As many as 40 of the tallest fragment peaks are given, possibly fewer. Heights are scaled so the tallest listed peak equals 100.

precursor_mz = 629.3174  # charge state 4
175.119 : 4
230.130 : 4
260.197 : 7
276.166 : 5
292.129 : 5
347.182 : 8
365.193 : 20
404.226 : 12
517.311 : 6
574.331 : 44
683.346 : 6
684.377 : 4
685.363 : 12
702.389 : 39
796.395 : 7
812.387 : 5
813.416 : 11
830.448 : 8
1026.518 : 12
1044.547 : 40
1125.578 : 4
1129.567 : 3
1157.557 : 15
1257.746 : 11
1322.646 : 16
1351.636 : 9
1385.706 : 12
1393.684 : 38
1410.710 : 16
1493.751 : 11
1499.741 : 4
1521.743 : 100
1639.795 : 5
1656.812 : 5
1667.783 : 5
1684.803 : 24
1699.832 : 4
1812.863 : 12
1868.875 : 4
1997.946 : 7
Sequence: [Carbamidomethyl]-AVHPEEELRGFAQYQQGIQTR
Match probability: 60%
Also possible: AVH[Carbamidomethyl]PEEELRGFAQYQQGIQTR - 10%
Localization is not certain.
Measured neutral mass: 2513.240 Da
Marked peaks, taking the likeliest candidate: 175.119 is y_1; 276.166 is y_2; 292.129 is int(QY); 347.182 is b_3-H2O; 365.193 is b_3; 404.226 is y_3; 517.311 is y_4; 574.331 is y_5; 684.377 is y_6-H2O; 685.363 is y_6-NH3; 702.389 is y_6; 813.416 is y_7-NH3; 830.448 is y_7; 1322.646 is b_11; 1393.684 is b_12; 1493.751 is a_13; 1521.743 is b_13; 1656.812 is a_14; 1667.783 is b_14-NH3; 1684.803 is b_14; 1812.863 is b_15; 1997.946 is b_17

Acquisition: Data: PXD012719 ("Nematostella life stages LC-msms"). Sample organism: Nematostella vectensis. Peptides were produced with trypsin as the protease. The spectra were recorded on Q Exactive. These are deconvoluted peaks, so an ion of higher charge, the precursor included, can appear at its 1+ m/z.